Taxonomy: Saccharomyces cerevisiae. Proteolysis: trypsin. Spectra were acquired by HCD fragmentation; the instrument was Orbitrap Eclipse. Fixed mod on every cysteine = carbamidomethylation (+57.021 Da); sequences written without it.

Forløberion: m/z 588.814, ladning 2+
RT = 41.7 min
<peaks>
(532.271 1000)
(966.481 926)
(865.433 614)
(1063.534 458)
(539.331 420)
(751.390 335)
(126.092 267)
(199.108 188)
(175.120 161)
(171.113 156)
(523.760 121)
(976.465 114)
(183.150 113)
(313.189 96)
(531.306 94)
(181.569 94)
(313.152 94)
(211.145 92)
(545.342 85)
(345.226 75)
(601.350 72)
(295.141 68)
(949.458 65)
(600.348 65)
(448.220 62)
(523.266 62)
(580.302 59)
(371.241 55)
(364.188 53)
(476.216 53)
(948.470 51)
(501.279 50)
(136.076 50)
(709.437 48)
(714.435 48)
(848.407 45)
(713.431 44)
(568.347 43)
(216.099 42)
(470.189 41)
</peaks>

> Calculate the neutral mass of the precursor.
By the relation M = (m/z − 1.00728) × 2, M is 1175.613 Da.

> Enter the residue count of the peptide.
Peptide length = 9 residues.

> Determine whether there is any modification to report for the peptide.
Yes, this peptide carries acetylation on K8.

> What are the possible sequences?
IPTNYGWK(ac)R
Certainty: 0.99

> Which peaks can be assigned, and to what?
532.271 (y_8^2), 966.481 (y_7), 865.433 (y_6), 1063.534 (y_8), 751.390 (y_5), 126.092 (immonium K(ac)-NH3), 199.108 (internal PT), 175.120 (y_1), 171.113 (internal PT-CO), 523.760 (y_8-NH3^2), 183.150 (a_2), 531.306 (y_3), 313.152 (internal PTN), 211.145 (b_2), 345.226 (y_2), 295.141 (internal PTN-H2O), 949.458 (y_7-NH3), 523.266 (y_8-H2O^2), 580.302 (p-NH3^2), 476.216 (internal PTNY), 948.470 (y_7-H2O), 136.076 (immonium Y), 848.407 (y_6-NH3), 216.099 (internal TN)

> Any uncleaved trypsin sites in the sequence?
No missed cleavages.